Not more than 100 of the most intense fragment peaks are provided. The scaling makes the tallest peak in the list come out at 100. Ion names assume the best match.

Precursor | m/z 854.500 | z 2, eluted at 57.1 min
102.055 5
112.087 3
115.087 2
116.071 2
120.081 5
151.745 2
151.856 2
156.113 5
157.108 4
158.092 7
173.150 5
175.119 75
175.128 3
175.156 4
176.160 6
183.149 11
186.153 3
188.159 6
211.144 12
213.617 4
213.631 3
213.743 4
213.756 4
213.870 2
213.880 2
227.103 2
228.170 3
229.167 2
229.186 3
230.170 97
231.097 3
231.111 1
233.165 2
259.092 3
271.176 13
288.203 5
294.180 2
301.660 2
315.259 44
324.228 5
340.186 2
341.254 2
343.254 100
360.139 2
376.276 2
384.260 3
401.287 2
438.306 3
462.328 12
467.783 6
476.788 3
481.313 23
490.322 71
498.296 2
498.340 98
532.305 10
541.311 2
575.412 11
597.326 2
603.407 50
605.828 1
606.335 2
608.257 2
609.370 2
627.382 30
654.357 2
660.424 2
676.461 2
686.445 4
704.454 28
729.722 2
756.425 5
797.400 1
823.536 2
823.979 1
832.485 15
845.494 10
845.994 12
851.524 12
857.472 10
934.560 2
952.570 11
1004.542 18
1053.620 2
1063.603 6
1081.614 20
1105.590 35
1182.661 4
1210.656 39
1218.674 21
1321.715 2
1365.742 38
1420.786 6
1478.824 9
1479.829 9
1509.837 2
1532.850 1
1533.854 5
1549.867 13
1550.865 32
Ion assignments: y1 +R = 175.119, y2 +L = 288.203, y3 +L = 401.287, y4 +P = 498.340, y5 +E = 627.382, y6 +E = 756.425, y7 +T = 857.472, y8 +F = 1004.542, y9 +T = 1105.590, y10 +I = 1218.674, y11 +F = 1365.742, b1 +(tmt)-L = 343.254, b2 +F = 490.322, b3 +I = 603.407, b4 +T = 704.454, b5 +F = 851.524, b6 +T = 952.570, b7 +E = 1081.614, b8 +E = 1210.656, b10 +PL = 1420.786, y1-H2O = 157.108, y1-NH3 = 158.092, y2-NH3 = 271.176, y3-NH3 = 384.260, y4-NH3 = 481.313, y5-H2O = 609.370, b4-H2O = 686.445, b6-H2O = 934.560, b7-H2O = 1063.603, a1 = 315.259, a2 = 462.328, a3 = 575.412, a4 = 676.461, a7 = 1053.620, a8 = 1182.661, parent-H2O²⁺ = 845.494, internal-PL-CO = 183.149, internal-PL = 211.144, internal-EP = 227.103, internal-TE = 231.097, internal-EE = 259.092, internal-PLL = 324.228, internal-EPL = 340.186, internal-TEE = 360.139, E immonium = 102.055, R-NH3 immonium = 112.087, F immonium = 120.081, tag ion = 230.170, parent-H2O²⁺ 13C = 845.994
Shortlist:
1. (tmt)-LFITFTEEPLLR (confident, 99%)
Molecular formula: C79[13C]4H131N16[15N]O21 | Monoisotopic mass: 1706.9810 Da | Intensity explained: 83% | Backbone bonds with an ion: 11 of 11 | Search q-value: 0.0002 | Protein match: Diguanylate phosphodiesterase (DQK91_01710, A0A6P1ZLJ6) | Taxon: Oceanidesulfovibrio marinus | Neutral mass: 1706.985 Da | Order not shown by the fragments: none

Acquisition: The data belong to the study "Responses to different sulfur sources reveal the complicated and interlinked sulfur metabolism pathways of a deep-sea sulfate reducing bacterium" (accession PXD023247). Organism(s): Oceanidesulfovibrio marinus. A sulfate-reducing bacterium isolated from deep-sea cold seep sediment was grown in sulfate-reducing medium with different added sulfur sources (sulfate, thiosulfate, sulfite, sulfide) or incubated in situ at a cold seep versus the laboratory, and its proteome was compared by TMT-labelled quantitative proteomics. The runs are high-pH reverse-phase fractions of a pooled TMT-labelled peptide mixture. Sample conditions: run type: fraction series; strain: CS1; material: cells. Protease for the digest: trypsin. Mass spectrometer: Q Exactive Plus. Fragmentation method: HCD.